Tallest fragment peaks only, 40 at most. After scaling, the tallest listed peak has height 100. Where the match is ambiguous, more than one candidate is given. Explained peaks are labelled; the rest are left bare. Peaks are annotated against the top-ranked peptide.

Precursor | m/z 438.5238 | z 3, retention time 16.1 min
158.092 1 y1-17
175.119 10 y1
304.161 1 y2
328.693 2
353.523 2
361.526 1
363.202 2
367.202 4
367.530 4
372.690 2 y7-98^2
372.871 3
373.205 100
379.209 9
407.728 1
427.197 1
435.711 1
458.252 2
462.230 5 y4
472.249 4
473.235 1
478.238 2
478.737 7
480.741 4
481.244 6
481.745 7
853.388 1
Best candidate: (+304.21)-S(+79.97)GS(+79.97)RGTER, probability 85%
Modifications: a TMTpro tag on the N-terminus, phosphorylation on S1 and phosphorylation on S3; Elemental formula: C39[13C]7H83N15[15N]2O23P2; Mass error: -0.2 ppm; Cleavages seen: 3 of 7; Residues the ladder does not order: S1-R4, G5-T6

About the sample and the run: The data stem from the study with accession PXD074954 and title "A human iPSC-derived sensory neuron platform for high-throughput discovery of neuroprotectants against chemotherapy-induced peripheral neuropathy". Species: Homo sapiens. Sample details: run type: fraction series; extract: Fe-NTA phosphopeptide enrichment; fraction: 17. Digestion: trypsin. The measurements used Orbitrap Ascend as the mass spectrometer and HCD for fragmentation.